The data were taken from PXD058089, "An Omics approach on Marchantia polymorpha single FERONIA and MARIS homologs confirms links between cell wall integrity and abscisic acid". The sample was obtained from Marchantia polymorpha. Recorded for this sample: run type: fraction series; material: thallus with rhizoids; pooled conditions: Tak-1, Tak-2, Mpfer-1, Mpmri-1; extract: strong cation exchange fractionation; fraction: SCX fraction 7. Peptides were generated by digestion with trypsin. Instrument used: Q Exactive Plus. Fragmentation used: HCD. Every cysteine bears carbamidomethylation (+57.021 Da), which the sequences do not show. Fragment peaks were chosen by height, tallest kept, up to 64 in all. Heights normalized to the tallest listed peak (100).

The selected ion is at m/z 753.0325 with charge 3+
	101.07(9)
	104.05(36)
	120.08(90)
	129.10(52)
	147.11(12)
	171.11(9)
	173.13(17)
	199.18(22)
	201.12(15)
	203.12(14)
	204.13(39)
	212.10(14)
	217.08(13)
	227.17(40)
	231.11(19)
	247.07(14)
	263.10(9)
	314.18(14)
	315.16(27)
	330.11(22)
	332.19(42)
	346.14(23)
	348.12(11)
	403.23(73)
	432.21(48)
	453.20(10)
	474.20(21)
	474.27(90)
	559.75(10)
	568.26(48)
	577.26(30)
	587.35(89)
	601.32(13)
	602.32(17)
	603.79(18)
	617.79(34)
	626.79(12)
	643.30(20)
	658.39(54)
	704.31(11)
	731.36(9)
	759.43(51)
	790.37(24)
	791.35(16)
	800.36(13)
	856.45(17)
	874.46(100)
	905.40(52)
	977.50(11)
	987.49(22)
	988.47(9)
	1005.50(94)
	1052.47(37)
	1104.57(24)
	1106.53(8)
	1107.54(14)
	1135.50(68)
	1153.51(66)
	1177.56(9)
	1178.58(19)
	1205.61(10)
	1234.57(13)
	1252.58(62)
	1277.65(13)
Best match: KSTDPNFDFTVMDTALAAQGK, 99%
Modified residues: none; Chemical formula: C98H153N25O34S; Calculated mass: 2256.0732 Da; Mass error: +1.1 ppm; Cleavages seen: 16 of 20; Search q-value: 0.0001; Organism: Marchantia polymorpha; Neutral mass: 2256.076 Da
What each peak is:
101.07  imm(Q)
104.05  imm(M)
120.08  imm(F)
129.10  y1-H2O
147.11  y1
173.13  int TV-CO
201.12  int TV
203.12  int VM-CO
204.13  y2
212.10  int PN
217.08  int TD
231.11  int VM
247.07  int MD
263.10  int FD
314.18  y3-H2O
315.16  y3-NH3
332.19  y3
346.14  int VMD
403.23  y4
432.21  b4
453.20  b8(2+)
474.20  int DPNF
474.27  y5
568.26  b10-H2O(2+)
577.26  b10(2+)
587.35  y6
617.79  b11-H2O(2+)
626.79  b11(2+)
643.30  b6
658.39  y7
759.43  y8
790.37  b7
791.35  b14-H2O(2+)
800.36  b14(2+)
856.45  y9-H2O
874.46  y9
905.40  b8
987.49  y10-H2O
988.47  y10-NH3
1005.50  y10
1052.47  b9
1104.57  y11
1135.50  b10-H2O
1153.51  b10
1205.61  y12
1234.57  b11-H2O
1252.58  b11